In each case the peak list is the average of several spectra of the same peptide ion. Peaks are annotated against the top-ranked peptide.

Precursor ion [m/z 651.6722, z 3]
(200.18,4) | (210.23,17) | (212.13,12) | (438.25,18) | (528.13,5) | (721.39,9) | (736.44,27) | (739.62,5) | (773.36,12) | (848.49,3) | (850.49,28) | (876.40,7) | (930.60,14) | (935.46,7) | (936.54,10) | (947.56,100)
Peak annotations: y7 736.44, y8 850.49, y9 947.56, b9 935.46, y9-NH3 930.60, b2-H2O 210.23, a2 200.18
Sequence: LNSAAISDYAPNGL(+6)QVEGK (toss-up)

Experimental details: The sample under study is from Escherichia coli. Frag. method: HCD. The fragment scans are low resolution (about ±0.5 m/z).